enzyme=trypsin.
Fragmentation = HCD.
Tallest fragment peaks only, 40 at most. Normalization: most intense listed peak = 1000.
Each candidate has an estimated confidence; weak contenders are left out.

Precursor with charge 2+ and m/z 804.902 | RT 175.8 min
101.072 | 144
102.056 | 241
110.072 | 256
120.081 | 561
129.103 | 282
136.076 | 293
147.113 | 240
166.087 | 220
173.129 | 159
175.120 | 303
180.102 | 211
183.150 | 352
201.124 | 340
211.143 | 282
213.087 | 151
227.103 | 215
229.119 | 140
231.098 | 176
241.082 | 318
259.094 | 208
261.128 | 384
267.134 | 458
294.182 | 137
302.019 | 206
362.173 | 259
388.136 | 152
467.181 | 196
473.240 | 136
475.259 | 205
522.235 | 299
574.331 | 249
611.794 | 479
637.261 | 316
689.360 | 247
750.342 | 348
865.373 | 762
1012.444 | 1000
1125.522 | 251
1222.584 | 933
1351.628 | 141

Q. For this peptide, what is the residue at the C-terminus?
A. F, phenylalanine.

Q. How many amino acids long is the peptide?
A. Peptide length = 15 residues.

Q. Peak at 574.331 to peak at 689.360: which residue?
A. Gap of 115.029 observed, consistent with residue mass 115.027 for aspartate (D).

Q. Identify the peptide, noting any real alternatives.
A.
1. IM(+15.99)TLVDPNGQGTVTF - confident, 99%

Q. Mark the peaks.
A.
  166.087 y1
  267.134 y2
  261.128 b2
  362.173 b3
  475.259 b4
  574.331 b5
  689.360 b6
  1125.522 b11-17
  101.072 imm. Q
  120.081 imm. F

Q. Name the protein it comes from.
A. Alpha-actinin-2 (ACTN2, P35609), residues 797 to 811.

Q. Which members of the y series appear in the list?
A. y1 and y2.

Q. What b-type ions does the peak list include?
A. b2, b3, b4, b5 and b6.

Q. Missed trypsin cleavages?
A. Zero missed sites.